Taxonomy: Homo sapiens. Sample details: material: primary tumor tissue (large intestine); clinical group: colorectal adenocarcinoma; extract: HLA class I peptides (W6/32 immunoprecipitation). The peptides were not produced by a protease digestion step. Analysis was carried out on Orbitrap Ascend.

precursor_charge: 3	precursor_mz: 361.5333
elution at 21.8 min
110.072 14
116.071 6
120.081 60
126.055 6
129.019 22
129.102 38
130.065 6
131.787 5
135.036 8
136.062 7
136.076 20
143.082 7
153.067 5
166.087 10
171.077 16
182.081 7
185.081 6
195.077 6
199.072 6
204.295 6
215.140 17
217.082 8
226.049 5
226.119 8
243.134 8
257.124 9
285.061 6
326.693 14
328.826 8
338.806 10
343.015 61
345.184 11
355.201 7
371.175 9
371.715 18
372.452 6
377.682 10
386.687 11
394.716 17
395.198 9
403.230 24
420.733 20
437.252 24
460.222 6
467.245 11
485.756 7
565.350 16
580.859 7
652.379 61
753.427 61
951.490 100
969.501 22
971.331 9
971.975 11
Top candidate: IESTSKRVY
Probability: 99%
PTMs: none
Molecular formula: C47H79N13O16
Share of listed intensity explained: 43%
Bonds covered: 7 of 8
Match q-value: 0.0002
Source protein: Centrosome-associated protein 350 (CEP350, Q5VT06)
Taxon: Homo sapiens
Neutral mass: 1081.578 Da
Residues the ladder does not order: R7-V8
Labelled peaks: 951.49 y8-H2O+; 652.38 y5+; 753.43 y6+; 437.25 y3+; 969.50 y8+; 136.08 imm(Y); 420.73 y7++; 215.14 a2+; 565.35 y4+; 326.69 y5++; 243.13 b2+; 217.08 int. ES; 182.08 y1+; 199.07 int. ES-H2O